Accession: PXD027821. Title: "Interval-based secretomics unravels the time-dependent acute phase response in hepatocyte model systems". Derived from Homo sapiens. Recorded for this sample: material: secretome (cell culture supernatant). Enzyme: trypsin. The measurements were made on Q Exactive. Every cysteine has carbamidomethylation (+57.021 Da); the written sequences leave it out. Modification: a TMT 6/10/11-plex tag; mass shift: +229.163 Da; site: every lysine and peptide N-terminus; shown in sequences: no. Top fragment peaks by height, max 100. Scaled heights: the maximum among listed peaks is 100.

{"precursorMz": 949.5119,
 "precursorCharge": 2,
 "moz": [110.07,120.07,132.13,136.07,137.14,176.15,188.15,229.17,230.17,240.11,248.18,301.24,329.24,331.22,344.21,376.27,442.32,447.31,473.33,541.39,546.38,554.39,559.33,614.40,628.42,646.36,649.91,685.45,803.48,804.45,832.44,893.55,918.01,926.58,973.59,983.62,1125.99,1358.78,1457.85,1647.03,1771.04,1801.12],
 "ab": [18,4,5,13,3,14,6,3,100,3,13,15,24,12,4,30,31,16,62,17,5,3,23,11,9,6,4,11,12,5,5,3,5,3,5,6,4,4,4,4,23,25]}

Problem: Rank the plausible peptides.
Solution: TIDSWM[Oxidation]SIM[Oxidation]VPK 0.99

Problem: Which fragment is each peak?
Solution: 230.17 (intact tag); 473.33 (y2+); 376.27 (y1+); 559.33 (b3+); 331.22 (b1+); 646.36 (b4+); 832.44 (b5+); 554.39 (y3-H2O+)